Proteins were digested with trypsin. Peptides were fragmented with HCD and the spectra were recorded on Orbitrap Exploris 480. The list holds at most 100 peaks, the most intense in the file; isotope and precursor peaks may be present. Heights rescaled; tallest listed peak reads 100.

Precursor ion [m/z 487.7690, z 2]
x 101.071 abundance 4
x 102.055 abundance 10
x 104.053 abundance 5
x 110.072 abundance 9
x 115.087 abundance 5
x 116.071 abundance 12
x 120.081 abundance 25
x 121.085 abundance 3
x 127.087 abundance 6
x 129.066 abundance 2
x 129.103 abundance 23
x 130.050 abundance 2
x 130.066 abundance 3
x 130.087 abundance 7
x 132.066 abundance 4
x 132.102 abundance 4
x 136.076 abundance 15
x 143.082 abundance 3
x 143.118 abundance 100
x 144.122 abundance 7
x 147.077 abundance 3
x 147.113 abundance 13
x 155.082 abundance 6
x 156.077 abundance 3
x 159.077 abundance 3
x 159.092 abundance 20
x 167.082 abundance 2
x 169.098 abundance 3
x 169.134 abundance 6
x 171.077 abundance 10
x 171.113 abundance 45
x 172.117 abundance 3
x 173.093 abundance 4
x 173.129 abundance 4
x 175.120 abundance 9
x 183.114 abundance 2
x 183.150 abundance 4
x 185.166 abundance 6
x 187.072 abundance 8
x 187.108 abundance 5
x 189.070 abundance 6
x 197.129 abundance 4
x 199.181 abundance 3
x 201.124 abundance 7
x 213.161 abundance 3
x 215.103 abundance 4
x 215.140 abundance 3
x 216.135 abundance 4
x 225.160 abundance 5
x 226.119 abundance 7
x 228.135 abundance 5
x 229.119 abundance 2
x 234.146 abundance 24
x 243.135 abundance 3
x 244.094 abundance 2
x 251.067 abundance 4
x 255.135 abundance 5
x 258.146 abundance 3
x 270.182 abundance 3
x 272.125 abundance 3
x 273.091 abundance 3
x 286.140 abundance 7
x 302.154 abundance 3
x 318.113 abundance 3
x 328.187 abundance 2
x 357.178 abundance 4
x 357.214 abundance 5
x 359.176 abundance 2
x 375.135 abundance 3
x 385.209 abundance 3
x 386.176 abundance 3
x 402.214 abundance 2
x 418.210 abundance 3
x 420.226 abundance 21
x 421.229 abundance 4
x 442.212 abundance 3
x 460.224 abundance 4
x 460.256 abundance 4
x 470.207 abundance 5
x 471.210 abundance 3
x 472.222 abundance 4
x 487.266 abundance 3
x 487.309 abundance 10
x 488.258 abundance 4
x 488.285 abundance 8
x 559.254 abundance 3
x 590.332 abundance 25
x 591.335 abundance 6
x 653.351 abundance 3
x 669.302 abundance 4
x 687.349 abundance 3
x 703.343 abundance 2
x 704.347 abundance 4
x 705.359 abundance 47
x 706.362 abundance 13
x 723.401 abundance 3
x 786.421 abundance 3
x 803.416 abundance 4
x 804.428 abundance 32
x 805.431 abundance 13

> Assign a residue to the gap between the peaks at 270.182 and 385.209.
The gap equals 115.027 and corresponds to asparagine (N) with deamidation, which has a residue mass of 115.027.

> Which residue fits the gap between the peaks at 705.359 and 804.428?
The residue mass of valine (V) is 99.068, which matches the gap of 99.069.

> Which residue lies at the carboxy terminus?
That is lysine (K).

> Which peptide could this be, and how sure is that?
GLVN[Deamidated]GLWSK
Probability: 99%
Alternative assignments: none

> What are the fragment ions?
143.12 -> a2, 705.36 -> y6, 171.11 -> b2, 804.43 -> y7, 590.33 -> y5, 234.15 -> y2, 129.10 -> y1-H2O, 420.23 -> y3, 159.09 -> imm W, 147.11 -> y1, 805.43 -> y7 isotope, 706.36 -> y6 isotope, 286.14 -> internal N[Deamidated]GL, 144.12 -> a2 isotope, 130.09 -> y1-NH3, 185.17 -> internal LV-CO, 591.34 -> y5 isotope, 187.11 -> internal VN[Deamidated]-CO, 357.21 -> a4, 216.14 -> y2-H2O, 215.10 -> internal VN[Deamidated], 421.23 -> y3 isotope, 472.22 -> internal N[Deamidated]GLW, 385.21 -> b4, 687.35 -> y6-H2O, 272.13 -> internal VN[Deamidated]G, 270.18 -> b3, 172.12 -> b2 isotope, 786.42 -> y7-H2O, 213.16 -> internal LV, 402.21 -> y3-H2O, 328.19 -> internal LVN[Deamidated]

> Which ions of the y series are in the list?
y1, y2, y3, y5, y6 and y7.

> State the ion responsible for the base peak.
The m/z 143.118 peak is a2, meaning the first 2 residues (GL), charge 1+, minus CO.

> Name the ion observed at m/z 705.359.
That's y6 at m/z 705.359, in other words the last 6 residues (NGLWSK), charge 1+.

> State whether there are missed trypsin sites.
Count: 0.